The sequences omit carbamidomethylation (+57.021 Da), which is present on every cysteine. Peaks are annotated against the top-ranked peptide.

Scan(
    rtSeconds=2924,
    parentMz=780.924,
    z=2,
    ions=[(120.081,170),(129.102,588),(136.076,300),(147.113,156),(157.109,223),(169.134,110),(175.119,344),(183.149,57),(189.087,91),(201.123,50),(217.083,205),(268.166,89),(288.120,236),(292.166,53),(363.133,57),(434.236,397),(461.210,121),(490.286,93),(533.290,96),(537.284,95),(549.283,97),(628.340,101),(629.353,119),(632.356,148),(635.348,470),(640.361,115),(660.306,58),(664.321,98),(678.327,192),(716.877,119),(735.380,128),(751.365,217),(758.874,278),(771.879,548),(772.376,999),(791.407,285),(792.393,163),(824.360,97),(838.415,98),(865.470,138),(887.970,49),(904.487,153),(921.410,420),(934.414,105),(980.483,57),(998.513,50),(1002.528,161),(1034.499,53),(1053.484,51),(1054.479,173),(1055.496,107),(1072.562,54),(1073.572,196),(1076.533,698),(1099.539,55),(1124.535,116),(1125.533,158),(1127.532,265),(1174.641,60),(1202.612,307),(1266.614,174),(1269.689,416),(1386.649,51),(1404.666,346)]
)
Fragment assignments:
* 120.081 = Imm-F
* 129.102 = y1-H2O
* 136.076 = Imm-Y
* 147.113 = y1
* 292.166 = b2
* 490.286 = y4
* 537.284 = y9²⁺
* 635.348 = y11²⁺
* 716.877 = y12²⁺
* 865.470 = y7
* 1002.528 = y8
* 1073.572 = y9
* 1269.689 = y11
Call: KYPVAHFIDQ(deam)TLK
Posterior probability: 0.95
Formula: C74H113N17O20
Bonds covered: 7 of 12
Order not fixed by the main ion series: P3-V4, F7-D9, Q10-L12

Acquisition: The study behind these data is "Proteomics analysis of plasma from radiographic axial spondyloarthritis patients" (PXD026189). Organism of origin: Homo sapiens. Digestion protease: trypsin. Which instrument? Q Exactive HF.